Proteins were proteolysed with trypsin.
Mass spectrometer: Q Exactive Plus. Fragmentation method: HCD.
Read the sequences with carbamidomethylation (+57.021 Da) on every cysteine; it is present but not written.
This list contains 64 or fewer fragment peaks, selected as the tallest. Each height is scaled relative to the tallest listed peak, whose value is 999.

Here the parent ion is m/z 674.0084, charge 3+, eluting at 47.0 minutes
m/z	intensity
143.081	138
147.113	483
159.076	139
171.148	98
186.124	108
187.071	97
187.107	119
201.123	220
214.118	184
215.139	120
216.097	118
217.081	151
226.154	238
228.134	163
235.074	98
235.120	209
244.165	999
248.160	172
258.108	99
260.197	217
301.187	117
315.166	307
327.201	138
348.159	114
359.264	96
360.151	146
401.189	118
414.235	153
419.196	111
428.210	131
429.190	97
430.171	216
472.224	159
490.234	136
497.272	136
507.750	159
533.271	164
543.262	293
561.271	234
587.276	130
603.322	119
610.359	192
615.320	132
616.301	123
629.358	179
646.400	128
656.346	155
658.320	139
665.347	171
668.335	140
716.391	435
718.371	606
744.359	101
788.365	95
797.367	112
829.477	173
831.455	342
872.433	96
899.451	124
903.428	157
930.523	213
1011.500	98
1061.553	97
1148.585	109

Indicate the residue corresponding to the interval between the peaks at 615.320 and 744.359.
Observed difference: 129.039. Matching residue: glutamate (E). Residue mass: 129.043.

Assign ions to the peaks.
147.113 -> y1, 216.097 -> internal GTG, 226.154 -> y2-H2O, 244.165 -> y2, 315.166 -> internal GKE, 587.276 -> b11-H2O^2, 615.320 -> b6, 629.358 -> y7, 668.335 -> prec-NH3^3, 716.391 -> y8, 744.359 -> b7, 788.365 -> b16-NH3^2, 829.477 -> y9, 930.523 -> y10, 1061.553 -> y11, 1148.585 -> y12

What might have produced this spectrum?
1. DRGTGKEQSMTISGGSALPK: almost certain, 99%

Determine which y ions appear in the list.
y1, y2, y7, y8, y9, y10, y11 and y12.